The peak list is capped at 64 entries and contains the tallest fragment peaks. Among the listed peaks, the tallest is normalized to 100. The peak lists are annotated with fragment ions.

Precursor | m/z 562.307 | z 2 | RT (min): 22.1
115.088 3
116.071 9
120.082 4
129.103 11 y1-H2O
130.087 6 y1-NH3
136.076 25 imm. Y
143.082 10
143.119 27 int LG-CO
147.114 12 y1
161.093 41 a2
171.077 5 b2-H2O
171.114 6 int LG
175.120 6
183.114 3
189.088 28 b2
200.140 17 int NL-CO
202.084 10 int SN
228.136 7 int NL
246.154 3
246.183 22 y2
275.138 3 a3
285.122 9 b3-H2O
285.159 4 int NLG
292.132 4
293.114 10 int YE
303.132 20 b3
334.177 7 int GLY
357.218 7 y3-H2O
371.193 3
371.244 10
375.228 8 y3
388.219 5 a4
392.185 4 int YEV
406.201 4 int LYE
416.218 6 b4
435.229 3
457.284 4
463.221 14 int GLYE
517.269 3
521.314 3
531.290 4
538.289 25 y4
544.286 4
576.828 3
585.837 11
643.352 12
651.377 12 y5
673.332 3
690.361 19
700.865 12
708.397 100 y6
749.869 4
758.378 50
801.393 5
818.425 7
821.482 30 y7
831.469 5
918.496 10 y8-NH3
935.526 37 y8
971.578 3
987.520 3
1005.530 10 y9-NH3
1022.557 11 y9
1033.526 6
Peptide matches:
#1 TSNLGLYEVK | 0.99
Modified residues: none
Source protein: Lipoprotein (C3Y92_01110, A0A4P6HQ20)
Neutral mass: 1122.599 Da

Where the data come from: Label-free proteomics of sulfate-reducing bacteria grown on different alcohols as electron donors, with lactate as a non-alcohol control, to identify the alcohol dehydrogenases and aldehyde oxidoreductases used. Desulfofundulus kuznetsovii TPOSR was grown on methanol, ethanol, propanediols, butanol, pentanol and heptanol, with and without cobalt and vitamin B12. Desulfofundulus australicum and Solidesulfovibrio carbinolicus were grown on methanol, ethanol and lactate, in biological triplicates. Experimental condition: material: cells; genotype: wild type; treatment: electron donor: ethanol; dose: 20 mM; medium: sulfate basal medium with cobalt and vitamin B12; time: mid-exponential phase. Peptides were produced with trypsin as the protease. The measurements used Orbitrap Exploris 480 as the mass spectrometer and HCD for fragmentation.